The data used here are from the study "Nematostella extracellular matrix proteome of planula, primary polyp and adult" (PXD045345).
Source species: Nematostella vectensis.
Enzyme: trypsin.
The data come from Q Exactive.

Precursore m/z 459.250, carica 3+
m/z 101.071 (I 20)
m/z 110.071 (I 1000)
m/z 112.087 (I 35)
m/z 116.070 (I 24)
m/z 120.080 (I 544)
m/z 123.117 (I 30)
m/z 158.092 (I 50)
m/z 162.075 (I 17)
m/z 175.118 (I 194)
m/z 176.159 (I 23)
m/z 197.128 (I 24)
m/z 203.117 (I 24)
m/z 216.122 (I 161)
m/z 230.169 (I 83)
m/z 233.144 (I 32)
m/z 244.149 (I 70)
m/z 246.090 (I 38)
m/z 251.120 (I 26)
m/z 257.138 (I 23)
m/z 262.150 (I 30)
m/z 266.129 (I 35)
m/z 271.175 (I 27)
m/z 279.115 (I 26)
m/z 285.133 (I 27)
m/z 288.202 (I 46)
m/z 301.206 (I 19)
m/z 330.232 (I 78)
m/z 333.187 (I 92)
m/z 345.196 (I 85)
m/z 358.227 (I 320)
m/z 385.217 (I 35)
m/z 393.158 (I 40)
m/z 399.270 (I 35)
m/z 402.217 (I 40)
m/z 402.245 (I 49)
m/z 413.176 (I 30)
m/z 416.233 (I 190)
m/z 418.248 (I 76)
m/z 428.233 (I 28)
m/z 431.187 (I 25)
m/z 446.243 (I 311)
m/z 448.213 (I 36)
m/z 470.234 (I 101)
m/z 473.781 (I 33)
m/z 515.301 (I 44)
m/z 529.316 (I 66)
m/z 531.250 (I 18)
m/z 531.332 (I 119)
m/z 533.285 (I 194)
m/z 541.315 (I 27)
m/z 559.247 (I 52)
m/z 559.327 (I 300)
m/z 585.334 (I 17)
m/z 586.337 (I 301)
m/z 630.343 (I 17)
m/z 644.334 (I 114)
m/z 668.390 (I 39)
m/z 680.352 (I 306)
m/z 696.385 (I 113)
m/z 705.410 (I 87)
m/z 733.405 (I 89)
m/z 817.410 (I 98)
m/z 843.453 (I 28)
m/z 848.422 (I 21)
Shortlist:
  [TMT6plex]-DTIHFMNIR (99%)
Modified residues: a TMT 6/10/11-plex tag on the N-terminus
Calculated mass: 1374.7281 Da
Explained intensity: 63%
Cleavages seen: 8 of 8
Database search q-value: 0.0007
Protein: MACPF domain-containing protein (NEMVEDRAFT_v1g200058, A7RPB0)
Residues: 77-85
Observed mass: 1374.728 Da
Order not fixed by the main ion series: none
Ions assigned: 110.071 -> imm. H, 120.080 -> imm. F, 446.243 -> b(2), 680.352 -> y(5), 559.327 -> b(3), 533.285 -> y(4), 175.118 -> y(1), 531.332 -> a(3), 696.385 -> b(4), 817.410 -> y(6), 345.196 -> b(1), 230.169 -> tag ion, 418.248 -> a(2), 158.092 -> y(1)-NH3, 402.245 -> y(3), 288.202 -> y(2), 393.158 -> int FMN, 668.390 -> a(4), 246.090 -> int MN, 112.087 -> imm. R-NH3, 385.217 -> y(3)-NH3, 428.233 -> b(2)-H2O, 843.453 -> b(5), 285.133 -> int HF, 271.175 -> y(2)-NH3, 541.315 -> b(3)-H2O, 251.120 -> int FM-CO, 279.115 -> int FM, 257.138 -> int HF-CO